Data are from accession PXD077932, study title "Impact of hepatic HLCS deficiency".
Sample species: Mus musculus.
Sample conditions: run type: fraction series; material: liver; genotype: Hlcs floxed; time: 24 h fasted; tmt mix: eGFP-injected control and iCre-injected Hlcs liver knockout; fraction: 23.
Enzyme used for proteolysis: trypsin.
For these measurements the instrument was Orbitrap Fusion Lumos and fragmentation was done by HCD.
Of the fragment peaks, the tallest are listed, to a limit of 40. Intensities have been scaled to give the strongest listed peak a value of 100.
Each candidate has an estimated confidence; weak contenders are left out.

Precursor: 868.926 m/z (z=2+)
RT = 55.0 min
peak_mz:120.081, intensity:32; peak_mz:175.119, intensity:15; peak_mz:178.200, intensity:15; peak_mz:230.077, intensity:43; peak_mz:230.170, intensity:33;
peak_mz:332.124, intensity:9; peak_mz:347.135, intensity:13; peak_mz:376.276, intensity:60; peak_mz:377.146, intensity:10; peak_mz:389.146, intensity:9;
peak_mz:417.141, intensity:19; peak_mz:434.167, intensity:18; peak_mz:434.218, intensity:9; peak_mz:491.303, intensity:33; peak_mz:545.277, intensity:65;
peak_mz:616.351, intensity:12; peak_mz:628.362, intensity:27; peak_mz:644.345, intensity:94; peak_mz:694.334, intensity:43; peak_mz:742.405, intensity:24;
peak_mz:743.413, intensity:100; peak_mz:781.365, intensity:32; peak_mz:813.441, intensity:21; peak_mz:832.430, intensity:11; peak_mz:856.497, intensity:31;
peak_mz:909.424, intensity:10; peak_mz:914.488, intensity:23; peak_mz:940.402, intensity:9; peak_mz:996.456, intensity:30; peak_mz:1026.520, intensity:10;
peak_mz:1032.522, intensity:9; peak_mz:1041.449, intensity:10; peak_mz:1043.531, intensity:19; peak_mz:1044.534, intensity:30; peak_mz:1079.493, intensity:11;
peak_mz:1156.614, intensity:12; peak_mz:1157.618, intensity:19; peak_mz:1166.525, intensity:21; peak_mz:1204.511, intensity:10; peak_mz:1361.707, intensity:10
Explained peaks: 376.276 [y1], 230.077 [b2], 491.303 [y2], 230.170 [cleaved tag], 120.081 [F immonium], 628.362 [y3], 742.405 [y4], 914.488 [y6], 813.441 [y5], 1043.531 [y7], 417.141 [b4-NH3], 434.167 [b4], 1156.614 [y8], 377.146 [b3]
Candidate: DNFGFIETANHDK[TMT6plex] [very high]
Mods: a TMT 6/10/11-plex tag on K13
Explained intensity: 37%
Bond coverage: 11 of 12
Protein's organism: Mus musculus
Order not fixed by the main ion series: D1-N2